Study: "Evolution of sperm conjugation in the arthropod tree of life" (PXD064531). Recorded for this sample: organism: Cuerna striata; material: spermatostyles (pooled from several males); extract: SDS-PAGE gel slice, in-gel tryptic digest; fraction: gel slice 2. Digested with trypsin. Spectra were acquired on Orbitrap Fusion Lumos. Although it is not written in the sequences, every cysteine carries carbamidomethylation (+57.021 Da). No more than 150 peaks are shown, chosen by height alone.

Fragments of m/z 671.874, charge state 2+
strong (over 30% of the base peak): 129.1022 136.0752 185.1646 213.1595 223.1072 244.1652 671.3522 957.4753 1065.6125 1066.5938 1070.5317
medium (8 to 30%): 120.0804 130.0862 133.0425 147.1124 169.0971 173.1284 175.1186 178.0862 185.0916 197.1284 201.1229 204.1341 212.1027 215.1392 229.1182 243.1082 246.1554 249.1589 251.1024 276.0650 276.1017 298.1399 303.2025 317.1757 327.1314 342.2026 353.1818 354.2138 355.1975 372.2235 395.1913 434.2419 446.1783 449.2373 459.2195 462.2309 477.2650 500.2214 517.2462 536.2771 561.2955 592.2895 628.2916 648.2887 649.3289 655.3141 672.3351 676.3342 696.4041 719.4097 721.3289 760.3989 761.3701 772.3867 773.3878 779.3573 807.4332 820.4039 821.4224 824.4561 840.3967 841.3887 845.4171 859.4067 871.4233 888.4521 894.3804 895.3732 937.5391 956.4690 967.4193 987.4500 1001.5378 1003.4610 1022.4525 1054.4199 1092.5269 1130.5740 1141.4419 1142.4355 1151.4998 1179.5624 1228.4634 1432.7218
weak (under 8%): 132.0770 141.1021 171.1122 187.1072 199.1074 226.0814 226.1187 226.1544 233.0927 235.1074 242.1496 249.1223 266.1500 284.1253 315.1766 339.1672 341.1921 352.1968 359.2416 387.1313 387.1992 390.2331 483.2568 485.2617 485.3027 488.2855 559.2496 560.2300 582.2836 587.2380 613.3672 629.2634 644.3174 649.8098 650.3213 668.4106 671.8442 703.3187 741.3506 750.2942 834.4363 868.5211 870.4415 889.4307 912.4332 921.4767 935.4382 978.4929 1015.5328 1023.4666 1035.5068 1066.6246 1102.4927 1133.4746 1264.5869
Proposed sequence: IVELQM(ox)QIQPK (very strong, 99%)
Modified residues: oxidation on M6
Elemental formula: C59H103N15O18S
Calculated monoisotopic mass: 1341.7326 Da
Bond coverage: 9 of 10
Source protein: Uncharacterized protein (g.23177, A0A1B6F2U8)
Location: 285-295
Order not shown by the fragments: I1-V2
Fragment annotation: 185.1646 a2; 244.1652 y2; 213.1595 b2; 129.1022 y1-H2O; 355.1975 y3-NH3; 342.2026 b3; 1130.5740 y9; 147.1124 y1; 888.4521 y7; 824.4561 y7-CH4SO; 760.3989 y6; 354.2138 y3-H2O; 937.5391 y8-CH4SO; 696.4041 y6-CH4SO; 1001.5378 y8; 871.4233 y7-NH3; 372.2235 y3; 130.0862 y1-NH3; 226.1544 y2-H2O; 485.3027 y4; 613.3672 y5
Likely interfering peptide: YSGGGSDSVVMVGK (2+), giving 204.1341 y2; 251.1024 b2; 303.2025 y3; 434.2419 y4; 719.4097 y7; 834.4363 y8; 978.4929 y10; 1035.5068 y11; 1092.5269 y12; 1179.5624 y13